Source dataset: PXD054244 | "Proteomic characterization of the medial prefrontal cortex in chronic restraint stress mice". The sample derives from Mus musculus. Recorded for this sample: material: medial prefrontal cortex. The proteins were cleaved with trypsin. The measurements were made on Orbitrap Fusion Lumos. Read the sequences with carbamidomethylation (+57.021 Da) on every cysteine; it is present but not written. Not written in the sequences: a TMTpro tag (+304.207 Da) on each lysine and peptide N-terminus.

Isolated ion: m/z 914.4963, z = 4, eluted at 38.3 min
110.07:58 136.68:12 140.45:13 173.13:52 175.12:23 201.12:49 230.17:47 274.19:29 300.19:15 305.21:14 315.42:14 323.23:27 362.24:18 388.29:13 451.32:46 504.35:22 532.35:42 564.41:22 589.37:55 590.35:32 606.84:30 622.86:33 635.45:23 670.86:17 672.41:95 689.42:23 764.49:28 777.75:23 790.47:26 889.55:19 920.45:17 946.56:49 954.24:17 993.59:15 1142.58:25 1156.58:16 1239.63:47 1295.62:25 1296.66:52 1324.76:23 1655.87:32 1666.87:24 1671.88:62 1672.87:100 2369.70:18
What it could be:
- GVEVTVGHEQEEGGKWPYAGTAEAIK	very strong
PTMs: only the fixed ones | Molecular formula: C145[13C]21H259N35[15N]6O50 | Calculated mass: 3653.9511 Da | Explained intensity: 35% | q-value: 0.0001 | Measured neutral mass: 3653.956 Da | Order not fixed by the main ion series: V2-E3, H8-E9, E11-W16, P17-A19, G20-A22
Identified fragments: 451.32 (y1) | 564.41 (y2) | 635.45 (y3) | 764.49 (y4) | 993.59 (y7) | 1324.76 (y10) | 362.24 (b1) | 590.35 (b3) | 689.42 (b4) | 790.47 (b5) | 889.55 (b6) | 946.56 (b7) | 606.84 (b9(2+)) | 670.86 (b10(2+)) | 777.75 (b16(3+)) | 274.19 (y2-17(2+)) | 300.19 (internal VTV) | 110.07 (immonium H) | 305.21 (tag ion)